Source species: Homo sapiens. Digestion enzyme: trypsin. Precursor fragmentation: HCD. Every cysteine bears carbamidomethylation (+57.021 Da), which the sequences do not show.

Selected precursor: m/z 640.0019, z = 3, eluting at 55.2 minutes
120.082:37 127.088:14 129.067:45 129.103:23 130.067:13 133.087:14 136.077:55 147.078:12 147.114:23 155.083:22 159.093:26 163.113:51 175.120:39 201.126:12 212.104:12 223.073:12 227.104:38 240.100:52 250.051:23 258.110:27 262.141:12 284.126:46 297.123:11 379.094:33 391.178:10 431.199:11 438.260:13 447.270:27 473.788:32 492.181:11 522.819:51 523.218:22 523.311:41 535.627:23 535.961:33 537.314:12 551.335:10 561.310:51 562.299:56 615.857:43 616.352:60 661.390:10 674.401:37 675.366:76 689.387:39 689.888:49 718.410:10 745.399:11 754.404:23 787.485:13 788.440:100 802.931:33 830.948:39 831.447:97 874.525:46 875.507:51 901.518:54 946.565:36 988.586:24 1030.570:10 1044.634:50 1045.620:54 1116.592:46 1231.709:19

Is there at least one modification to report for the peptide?
No modifications to list.

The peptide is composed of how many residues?
17 residues.

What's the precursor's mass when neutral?
1916.984 Da, calculated as (m/z − 1.00728) × 3.

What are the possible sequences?
#1 EQGPEFWGLSLINSGKR, 99%

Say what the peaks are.
F immonium (120.082) | W immonium (159.093) | y1 (175.120) | b2-H2O (240.100) | b2 (258.110) | int GPE (284.126) | b3-H2O (297.123) | int FWG (391.178) | int GPEF (431.199) | y4 (447.270) | y10²⁺ (522.819) | b5-H2O (523.218) | y5 (561.310) | y11²⁺ (615.857) | y6 (674.401) | y12²⁺ (689.387) | y12²⁺ M+1 (689.888) | y13-NH3²⁺ (745.399) | y7 (787.485) | y15²⁺ (830.948) | y8 (874.525) | y10 (1044.634)